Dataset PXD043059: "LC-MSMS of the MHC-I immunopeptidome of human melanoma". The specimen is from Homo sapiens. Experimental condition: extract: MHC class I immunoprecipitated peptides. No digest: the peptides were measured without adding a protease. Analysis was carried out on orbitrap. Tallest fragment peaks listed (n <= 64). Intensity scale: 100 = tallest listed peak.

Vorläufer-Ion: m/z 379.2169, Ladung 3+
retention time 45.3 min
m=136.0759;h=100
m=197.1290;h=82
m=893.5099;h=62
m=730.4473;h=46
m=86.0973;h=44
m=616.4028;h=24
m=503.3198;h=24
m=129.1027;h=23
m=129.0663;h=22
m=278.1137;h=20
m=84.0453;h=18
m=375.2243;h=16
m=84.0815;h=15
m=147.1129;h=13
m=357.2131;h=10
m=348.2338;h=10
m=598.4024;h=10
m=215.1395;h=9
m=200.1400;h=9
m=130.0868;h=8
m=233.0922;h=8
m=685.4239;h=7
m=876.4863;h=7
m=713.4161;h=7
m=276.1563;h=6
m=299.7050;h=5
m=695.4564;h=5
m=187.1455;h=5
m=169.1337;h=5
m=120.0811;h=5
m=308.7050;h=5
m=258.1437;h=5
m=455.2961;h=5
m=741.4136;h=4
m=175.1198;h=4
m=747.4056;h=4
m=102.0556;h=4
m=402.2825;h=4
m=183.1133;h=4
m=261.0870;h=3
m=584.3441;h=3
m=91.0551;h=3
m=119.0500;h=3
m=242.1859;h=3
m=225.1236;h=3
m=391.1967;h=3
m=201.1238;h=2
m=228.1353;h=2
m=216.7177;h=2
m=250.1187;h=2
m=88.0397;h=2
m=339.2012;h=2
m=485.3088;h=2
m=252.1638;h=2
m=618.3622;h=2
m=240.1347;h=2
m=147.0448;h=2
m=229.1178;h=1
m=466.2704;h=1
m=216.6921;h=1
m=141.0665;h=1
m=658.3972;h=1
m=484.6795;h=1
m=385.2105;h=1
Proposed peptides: {"EIYNIKVEK": 0.99}
Modified residues: none | Elemental formula: C52H86N12O16 | Precursor mass error: +0.3 ppm | Explained intensity: 70% | Cleavages seen: 7 of 8 | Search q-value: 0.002 | Protein's organism: Homo sapiens
Peak labels:
m=136.0759;h=100 Imm-Y
m=197.1290;h=82 none
m=893.5099;h=62 y7
m=730.4473;h=46 y6
m=86.0973;h=44 Imm-L/I
m=616.4028;h=24 y5
m=503.3198;h=24 y4
m=129.1027;h=23 y1-H2O
m=129.0663;h=22 none
m=278.1137;h=20 int. YN
m=84.0453;h=18 Imm-E-H2O
m=375.2243;h=16 y3
m=84.0815;h=15 Imm-K-NH3
m=147.1129;h=13 y1
m=357.2131;h=10 y3-H2O
m=348.2338;h=10 none
m=598.4024;h=10 none
m=215.1395;h=9 a2
m=200.1400;h=9 int. NI-CO
m=130.0868;h=8 y1-NH3
m=233.0922;h=8 none
m=685.4239;h=7 none
m=876.4863;h=7 y7-NH3
m=713.4161;h=7 y6-NH3
m=276.1563;h=6 y2
m=299.7050;h=5 none
m=695.4564;h=5 none
m=187.1455;h=5 none
m=169.1337;h=5 none
m=120.0811;h=5 none
m=308.7050;h=5 y5 2+
m=258.1437;h=5 y2-H2O
m=455.2961;h=5 int. NIKV
m=741.4136;h=4 none
m=175.1198;h=4 none
m=747.4056;h=4 none
m=102.0556;h=4 a1
m=402.2825;h=4 none
m=183.1133;h=4 none
m=261.0870;h=3 none
m=584.3441;h=3 none
m=91.0551;h=3 none
m=119.0500;h=3 none
m=242.1859;h=3 int. IK
m=225.1236;h=3 b2-H2O
m=391.1967;h=3 int. IYN
m=201.1238;h=2 int. VE-CO
m=228.1353;h=2 int. NI
m=216.7177;h=2 none
m=250.1187;h=2 int. YN-CO
m=88.0397;h=2 none
m=339.2012;h=2 none
m=485.3088;h=2 y4-H2O
m=252.1638;h=2 y4 2+
m=618.3622;h=2 none
m=240.1347;h=2 none
m=147.0448;h=2 none
m=229.1178;h=1 int. VE
m=466.2704;h=1 none
m=216.6921;h=1 none
m=141.0665;h=1 none
m=658.3972;h=1 none
m=484.6795;h=1 none
m=385.2105;h=1 none